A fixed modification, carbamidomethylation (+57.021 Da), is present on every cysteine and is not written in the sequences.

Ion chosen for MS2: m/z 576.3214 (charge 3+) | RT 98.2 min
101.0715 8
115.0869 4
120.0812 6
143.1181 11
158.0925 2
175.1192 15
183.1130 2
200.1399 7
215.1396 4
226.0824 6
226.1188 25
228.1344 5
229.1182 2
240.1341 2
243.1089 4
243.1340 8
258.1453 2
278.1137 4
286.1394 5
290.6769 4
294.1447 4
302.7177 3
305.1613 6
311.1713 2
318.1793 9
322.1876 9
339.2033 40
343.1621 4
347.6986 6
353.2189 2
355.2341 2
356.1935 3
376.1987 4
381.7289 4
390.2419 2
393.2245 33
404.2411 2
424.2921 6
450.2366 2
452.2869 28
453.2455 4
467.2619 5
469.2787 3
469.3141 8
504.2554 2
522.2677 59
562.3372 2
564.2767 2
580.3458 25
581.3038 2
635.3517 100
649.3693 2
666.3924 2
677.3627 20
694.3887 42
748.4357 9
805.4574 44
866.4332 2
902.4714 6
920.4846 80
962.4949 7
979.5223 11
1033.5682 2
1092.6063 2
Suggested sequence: PQLLQNIN(+0.98)GIIEAFR 99%
Modifications: deamidation on N8; Elemental formula: C78H127N21O23; Monoisotopic mass: 1725.9414 Da; Precursor mass error: +0.6 ppm; Intensity explained: 88%; Bonds covered: 13 of 14
Interpreted peaks: Q immonium (101.0715); F immonium (120.0812); y1-NH3 (158.0925); y1 (175.1192); int(NI-CO) (200.1399); int(IE-CO) (215.1396); b2 (226.1188); int(NI) (228.1344); int(IN(+0.98)) (229.1182); int(QN) (243.1089); int(IE) (243.1340); int(IN(+0.98)G) (286.1394); y2-NH3 (305.1613); y5 2+ (318.1793); y2 (322.1876); b3 (339.2033); int(NIN(+0.98)) (343.1621); int(QLL) (355.2341); int(LQN) (356.1935); y3-NH3 (376.1987); y3 (393.2245); a4 (424.2921); b4 (452.2869); int(LLQN) (469.2787); y4-H2O (504.2554); y4 (522.2677); b5-H2O (562.3372); b5 (580.3458); y5 (635.3517); a6 (666.3924); b6-NH3 (677.3627); b6 (694.3887); y6 (748.4357); y7 (805.4574); y8-H2O (902.4714); y8 (920.4846); b9-NH3 (962.4949); b9 (979.5223); y9 (1033.5682); b10 (1092.6063)

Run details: The specimen is from Homo sapiens. The sample: material: saliva; clinical group: healthy; fraction: 8. The sample was digested using trypsin. Fragmentation method: HCD.